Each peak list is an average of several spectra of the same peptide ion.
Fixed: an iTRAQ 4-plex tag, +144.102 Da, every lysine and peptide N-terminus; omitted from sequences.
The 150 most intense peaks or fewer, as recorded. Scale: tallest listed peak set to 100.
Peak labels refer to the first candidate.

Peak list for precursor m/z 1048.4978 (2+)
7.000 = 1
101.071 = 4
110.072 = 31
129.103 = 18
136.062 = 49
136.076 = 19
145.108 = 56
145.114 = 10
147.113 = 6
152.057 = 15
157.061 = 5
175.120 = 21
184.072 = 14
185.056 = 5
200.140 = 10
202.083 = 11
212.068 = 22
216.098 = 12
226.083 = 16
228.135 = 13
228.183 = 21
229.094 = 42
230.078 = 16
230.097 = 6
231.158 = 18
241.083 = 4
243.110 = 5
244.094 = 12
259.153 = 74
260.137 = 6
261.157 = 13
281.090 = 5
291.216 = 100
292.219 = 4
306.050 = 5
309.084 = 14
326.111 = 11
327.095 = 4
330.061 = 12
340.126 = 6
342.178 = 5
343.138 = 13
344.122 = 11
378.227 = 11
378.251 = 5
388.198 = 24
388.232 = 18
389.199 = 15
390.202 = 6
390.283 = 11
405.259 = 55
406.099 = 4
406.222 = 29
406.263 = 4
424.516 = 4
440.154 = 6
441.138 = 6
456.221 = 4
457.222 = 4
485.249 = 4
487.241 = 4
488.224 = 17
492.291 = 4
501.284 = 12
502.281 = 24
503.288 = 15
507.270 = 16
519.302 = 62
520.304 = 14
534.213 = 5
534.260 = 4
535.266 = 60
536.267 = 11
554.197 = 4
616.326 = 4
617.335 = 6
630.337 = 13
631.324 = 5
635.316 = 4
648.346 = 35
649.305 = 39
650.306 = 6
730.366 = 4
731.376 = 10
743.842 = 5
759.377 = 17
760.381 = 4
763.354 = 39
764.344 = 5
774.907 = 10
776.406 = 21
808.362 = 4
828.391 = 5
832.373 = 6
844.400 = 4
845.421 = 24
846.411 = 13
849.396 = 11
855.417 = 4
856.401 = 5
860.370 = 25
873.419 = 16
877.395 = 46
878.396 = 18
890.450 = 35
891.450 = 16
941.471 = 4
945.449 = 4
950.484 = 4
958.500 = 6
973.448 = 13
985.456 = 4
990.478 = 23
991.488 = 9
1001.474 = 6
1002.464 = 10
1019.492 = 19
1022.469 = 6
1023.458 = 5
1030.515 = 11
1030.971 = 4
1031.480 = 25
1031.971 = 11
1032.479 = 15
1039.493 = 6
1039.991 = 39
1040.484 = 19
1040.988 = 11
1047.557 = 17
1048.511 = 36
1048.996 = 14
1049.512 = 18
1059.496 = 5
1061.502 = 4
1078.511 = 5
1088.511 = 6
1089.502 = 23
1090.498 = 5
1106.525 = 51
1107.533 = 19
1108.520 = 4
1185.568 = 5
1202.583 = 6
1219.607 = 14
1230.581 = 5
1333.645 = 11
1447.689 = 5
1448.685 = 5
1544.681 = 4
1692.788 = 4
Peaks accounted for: {"291.216": "y1 +K", "405.259": "y2 +N", "519.302": "y3 +N", "648.346": "y4 +E", "776.406": "y5 +Q", "890.450": "y6 +N", "1019.492": "y7 +E", "1106.525": "y8 +S", "1219.607": "y9 +L", "1333.645": "y10 +N", "1447.689": "y11 +N", "259.153": "b1 +N", "406.222": "b2 +F", "535.266": "b3 +E", "649.305": "b4 +N", "763.354": "b5 +N", "877.395": "b6 +N", "990.478": "b7 +L", "388.232": "y2-17", "502.281": "y3-17", "630.337": "y4-18", "631.324": "y4-17", "759.377": "y5-17", "873.419": "y6-17", "1001.474": "y7-18", "1002.464": "y7-17", "1088.511": "y8-18", "1089.502": "y8-17", "1202.583": "y9-17", "860.370": "b6-17", "973.448": "b7-17", "1059.496": "b8-18", "231.158": "a1", "378.227": "a2", "507.270": "a3", "849.396": "a6", "1039.493": "parent-18^2", "1039.991": "parent-17^2", "1048.511": "parent^2", "200.140": "internal NL-28", "216.098": "internal EN-28", "226.083": "internal EN-18", "228.135": "internal NL", "229.094": "internal NN", "243.110": "internal NQ", "244.094": "internal EN", "342.178": "internal NNL", "343.138": "internal NNN", "456.221": "internal NNNL", "101.071": "immonium Q", "145.108": "tag ion", "230.097": "internal NN M+1", "292.219": "y1 M+1", "406.263": "y2 M+1", "503.288": "y3-17 M+1", "520.304": "y3 M+1", "536.267": "b3 M+1", "650.306": "b4 M+1", "760.381": "y5-17 M+1", "878.396": "b6 M+1", "891.450": "y6 M+1", "991.488": "b7 M+1", "1040.484": "parent-17^2 M+1", "1040.988": "parent-17^2 M+2", "1048.996": "parent^2 M+1", "1049.512": "parent^2 M+2", "1090.498": "y8-17 M+1", "1107.533": "y8 M+1", "1108.520": "y8 M+2", "1448.685": "y11 M+1"}
Proposed peptide: NFENNNLSENQENNK [99%]
Mods: only the fixed ones | Formula: C80[13C]6H134N26[15N]2O33 | From protein: Aminopeptidase P (APP, A0A144A2H0) | Position in protein: 84-98 | Order not shown by the fragments: none

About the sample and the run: The sample is from Plasmodium falciparum. The spectra were recorded with HCD fragmentation.